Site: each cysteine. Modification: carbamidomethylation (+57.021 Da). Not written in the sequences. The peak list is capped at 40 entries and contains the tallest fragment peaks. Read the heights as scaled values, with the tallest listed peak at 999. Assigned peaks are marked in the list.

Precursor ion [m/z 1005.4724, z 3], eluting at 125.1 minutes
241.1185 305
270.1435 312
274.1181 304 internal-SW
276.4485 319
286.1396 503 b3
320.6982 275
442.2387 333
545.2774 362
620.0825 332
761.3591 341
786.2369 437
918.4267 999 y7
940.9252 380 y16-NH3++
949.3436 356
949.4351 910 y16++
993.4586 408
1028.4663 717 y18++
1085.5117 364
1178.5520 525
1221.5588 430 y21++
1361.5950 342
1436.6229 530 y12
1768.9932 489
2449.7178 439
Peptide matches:
- GDLSSLSWIASPLNHSETSNPNMQLCR - low, 60%
- none of these - low, 40%

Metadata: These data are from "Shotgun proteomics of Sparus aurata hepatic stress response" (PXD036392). The sample was sourced from Sparus aurata. Liver proteins extracted in urea/thiourea/CHAPS, cleaned up, SP3 digestion with Trypsin/LysC; 500 ng peptides on nanoLC (50 cm C18 EASY-Spray) coupled to Q Exactive, positive-mode DDA top-10 HCD, label-free. Sample details: material: liver; trial: overcrowding; time: 54 days. Protease: trypsin. These spectra were measured on Q Exactive.